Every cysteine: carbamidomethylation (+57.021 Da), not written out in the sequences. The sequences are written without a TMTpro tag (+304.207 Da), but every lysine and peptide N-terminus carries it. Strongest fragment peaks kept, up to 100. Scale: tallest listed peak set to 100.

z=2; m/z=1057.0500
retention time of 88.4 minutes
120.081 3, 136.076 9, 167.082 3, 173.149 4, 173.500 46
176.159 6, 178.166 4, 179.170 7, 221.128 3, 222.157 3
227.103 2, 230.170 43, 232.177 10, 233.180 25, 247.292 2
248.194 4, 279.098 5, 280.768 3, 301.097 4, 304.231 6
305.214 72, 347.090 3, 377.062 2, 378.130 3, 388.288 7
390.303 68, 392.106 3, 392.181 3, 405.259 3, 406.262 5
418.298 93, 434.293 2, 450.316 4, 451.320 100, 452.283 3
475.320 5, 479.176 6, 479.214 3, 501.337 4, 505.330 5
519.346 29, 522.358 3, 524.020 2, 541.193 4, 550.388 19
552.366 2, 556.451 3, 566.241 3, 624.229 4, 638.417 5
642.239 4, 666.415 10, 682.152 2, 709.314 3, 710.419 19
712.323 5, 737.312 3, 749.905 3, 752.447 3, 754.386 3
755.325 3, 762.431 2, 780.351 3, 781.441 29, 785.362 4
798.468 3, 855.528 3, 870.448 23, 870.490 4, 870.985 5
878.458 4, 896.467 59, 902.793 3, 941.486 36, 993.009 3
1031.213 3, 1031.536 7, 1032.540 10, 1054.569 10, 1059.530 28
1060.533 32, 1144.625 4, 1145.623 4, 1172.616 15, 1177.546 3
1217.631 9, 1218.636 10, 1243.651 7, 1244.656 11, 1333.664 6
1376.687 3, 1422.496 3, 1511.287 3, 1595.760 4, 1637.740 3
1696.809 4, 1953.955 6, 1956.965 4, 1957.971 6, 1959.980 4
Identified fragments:
- 451.320: y1
- 550.388: y2
- 710.419: y3
- 870.448: y4
- 941.486: y5
- 1054.569: y6
- 1217.631: y7
- 418.298: b1
- 519.346: b2
- 666.415: b3
- 781.441: b4
- 896.467: b5
- 1059.530: b6
- 1172.616: b7
- 1243.651: b8
- 434.293: y1-17
- 501.337: b2-18
- 878.458: b5-18
- 390.303: a1
- 638.417: a3
- 1031.536: a6
- 1144.625: a7
- 279.098: int DY
- 378.130: int FDD
- 392.106: int ACC
- 392.181: int DYI
- 479.176: int TFDD
- 541.193: int FDDY
- 120.081: F immonium
- 136.076: Y immonium
- 305.214: intact tag
- 1060.533: b6 13C
- 1145.623: a7 13C
- 1218.636: y7 13C
Peptide call: ITFDDYIACCVK (confidence 99%)
PTMs: only the fixed ones
Theoretical neutral mass: 2112.0881 Da
Precursor mass error: -1.2 ppm
Matched intensity: 67%
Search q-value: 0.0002
Neutral mass: 2112.085 Da

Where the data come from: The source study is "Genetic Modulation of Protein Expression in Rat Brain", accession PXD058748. organism=Rattus norvegicus. Digestion was done with trypsin. MS instrument: Orbitrap Fusion | fragmentation: HCD.